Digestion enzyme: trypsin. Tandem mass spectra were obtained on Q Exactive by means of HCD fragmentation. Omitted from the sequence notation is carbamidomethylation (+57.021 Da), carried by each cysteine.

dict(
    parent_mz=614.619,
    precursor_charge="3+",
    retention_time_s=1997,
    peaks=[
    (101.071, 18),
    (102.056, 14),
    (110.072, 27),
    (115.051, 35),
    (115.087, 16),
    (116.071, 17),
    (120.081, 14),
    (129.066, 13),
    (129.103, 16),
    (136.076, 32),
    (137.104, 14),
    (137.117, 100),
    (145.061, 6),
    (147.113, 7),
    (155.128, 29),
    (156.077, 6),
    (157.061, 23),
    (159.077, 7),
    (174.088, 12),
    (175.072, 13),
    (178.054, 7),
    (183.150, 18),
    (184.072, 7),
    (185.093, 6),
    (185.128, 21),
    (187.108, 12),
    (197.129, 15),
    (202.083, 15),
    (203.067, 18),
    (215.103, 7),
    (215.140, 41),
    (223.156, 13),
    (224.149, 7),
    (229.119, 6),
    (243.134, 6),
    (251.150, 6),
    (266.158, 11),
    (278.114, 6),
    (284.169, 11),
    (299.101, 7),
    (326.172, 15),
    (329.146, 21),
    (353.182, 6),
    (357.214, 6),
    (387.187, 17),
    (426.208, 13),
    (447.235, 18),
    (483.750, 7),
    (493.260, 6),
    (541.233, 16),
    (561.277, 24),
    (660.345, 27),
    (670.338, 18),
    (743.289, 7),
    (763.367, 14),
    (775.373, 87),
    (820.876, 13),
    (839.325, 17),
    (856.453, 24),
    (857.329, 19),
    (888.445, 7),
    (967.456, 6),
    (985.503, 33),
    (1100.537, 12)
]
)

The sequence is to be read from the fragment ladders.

The uncharged mass of the precursor at m/z 614.619 (3+) is 1840.835 Da.

y series read C-terminus first; origin at water plus a proton (19.018):
y1 155.128: +136.110 = K(+8.01)
y2 284.169: +129.041 = E
y3 447.235: +163.066 = Y
y4 561.277: +114.042 = N
y5 660.345: +99.068 = V
y6 775.373: +115.028 = D
y7 888.445: +113.072 = L/I
y8 985.503: +97.058 = P
y9 1100.537: +115.034 = D
What is left from the last y ion to MH+: 741.31 = an unassigned stretch

The b series is read from the N-terminus and starts from a proton (1.007):
b? 115.051: +114.044 = a gap consistent with N, or G + G
b? 202.083: +87.032 = S
b? 857.329: +655.246 = an unassigned stretch

Given the precursor mass, the b ion at 202.083 and the y ion at 1100.537 break bonds that are 540.23 apart: an unassigned stretch

What the steps support is [gap 114.044]S[gap 540.23]DPLDVNYEK[Label:13C(6)15N(2)]; they leave the rest open. Read L as L or I.

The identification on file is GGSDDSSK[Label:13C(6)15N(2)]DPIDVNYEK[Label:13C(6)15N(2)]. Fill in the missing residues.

- GG: calculated 114.043, observed 114.044
- DDSSK[Label:13C(6)15N(2)]: calculated 540.227, observed 540.23
The peptide's calculated mass is 1840.830 Da.

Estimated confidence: confident
Annotation: 155.128 y1; 284.169 y2; 447.235 y3; 561.277 y4; 660.345 y5; 775.373 y6; 888.445 y7; 985.503 y8; 493.260 y8(2+); 1100.537 y9; 763.367 y13(2+); 820.876 y14(2+); 115.051 b2; 202.083 b3; 857.329 b9; 137.117 y1-18; 266.158 y2-18; 184.072 b3-18; 299.101 b4-18; 839.325 b9-18; 174.088 a3; 326.172 internal DPI; 329.146 internal DVN; 426.208 internal DSSK[Label:13C(6)15N(2)]; 102.056 immonium E; 136.076 immonium Y